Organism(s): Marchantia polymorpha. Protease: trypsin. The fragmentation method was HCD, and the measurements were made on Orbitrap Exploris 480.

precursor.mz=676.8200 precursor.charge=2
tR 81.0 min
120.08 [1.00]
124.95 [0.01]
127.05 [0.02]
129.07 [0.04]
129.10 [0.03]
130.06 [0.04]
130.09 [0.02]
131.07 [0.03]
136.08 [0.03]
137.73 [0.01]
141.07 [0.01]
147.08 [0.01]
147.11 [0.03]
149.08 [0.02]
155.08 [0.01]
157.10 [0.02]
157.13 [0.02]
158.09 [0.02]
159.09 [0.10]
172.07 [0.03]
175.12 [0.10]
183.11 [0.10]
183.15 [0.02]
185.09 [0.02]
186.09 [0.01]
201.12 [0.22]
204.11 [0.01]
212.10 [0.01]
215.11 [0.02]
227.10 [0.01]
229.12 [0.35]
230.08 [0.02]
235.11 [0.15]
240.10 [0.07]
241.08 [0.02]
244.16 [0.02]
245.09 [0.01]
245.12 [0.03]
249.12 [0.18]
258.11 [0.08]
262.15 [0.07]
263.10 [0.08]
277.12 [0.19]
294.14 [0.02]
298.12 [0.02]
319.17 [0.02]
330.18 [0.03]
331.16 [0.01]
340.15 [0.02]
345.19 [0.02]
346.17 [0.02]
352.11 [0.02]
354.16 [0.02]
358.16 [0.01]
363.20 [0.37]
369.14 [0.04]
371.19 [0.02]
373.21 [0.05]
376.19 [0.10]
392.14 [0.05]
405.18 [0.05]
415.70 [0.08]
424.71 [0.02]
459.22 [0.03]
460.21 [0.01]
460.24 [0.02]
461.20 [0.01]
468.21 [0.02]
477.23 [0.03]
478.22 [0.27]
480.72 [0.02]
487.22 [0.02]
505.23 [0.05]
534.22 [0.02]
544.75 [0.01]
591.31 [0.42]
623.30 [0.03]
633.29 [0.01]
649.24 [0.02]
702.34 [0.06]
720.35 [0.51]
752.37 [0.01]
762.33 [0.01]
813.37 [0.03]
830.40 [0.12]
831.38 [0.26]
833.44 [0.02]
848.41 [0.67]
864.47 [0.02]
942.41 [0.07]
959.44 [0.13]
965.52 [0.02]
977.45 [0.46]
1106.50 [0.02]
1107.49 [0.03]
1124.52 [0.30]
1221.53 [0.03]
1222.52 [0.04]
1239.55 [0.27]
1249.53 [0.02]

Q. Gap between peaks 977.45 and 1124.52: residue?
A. It works out to 147.07, which fits phenylalanine (F) (residue mass 147.07).

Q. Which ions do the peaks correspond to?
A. y1+ = 175.12 | y2+ = 262.15 | y3+ = 363.20 | y4+ = 478.22 | y5+ = 591.31 | y6+ = 720.35 | y7+ = 848.41 | y7++ = 424.71 | y8+ = 977.45 | y9+ = 1124.52 | y10+ = 1239.55 | b2+ = 229.12 | b3+ = 376.19 | b4+ = 505.23 | b5+ = 633.29 | b6+ = 762.33 | y1-NH3+ = 158.09 | y2-NH3+ = 245.12 | y3-H2O+ = 345.19 | y3-NH3+ = 346.17 | y4-H2O+ = 460.21 | y4-NH3+ = 461.20 | y6-H2O+ = 702.34 | y7-H2O+ = 830.40 | y7-NH3+ = 831.38 | y7-H2O++ = 415.70 | y8-H2O+ = 959.44 | y8-NH3++ = 480.72 | y9-NH3+ = 1107.49 | y10-H2O+ = 1221.53 | y10-NH3+ = 1222.52 | b4-H2O+ = 487.22 | a2+ = 201.12 | a4+ = 477.23 | int(DF-CO) = 235.11 | int(EQ-H2O) = 240.10 | int(FE-CO) = 249.12 | int(EQ) = 258.11 | int(DF) = 263.10 | int(FE) = 277.12 | int(ELD-H2O) = 340.15 | int(ELD) = 358.16 | int(QEL) = 371.19 | int(DFE) = 392.14 | int(FEQ) = 405.18 | int(FEQE) = 534.22 | immonium F = 120.08

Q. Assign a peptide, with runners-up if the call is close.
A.
1. LDFEQELDTSR, near certain

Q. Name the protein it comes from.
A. Actin (AXG93_763s1220, A0A176WPP5), residues 301 to 311 (shared; other genes: 1).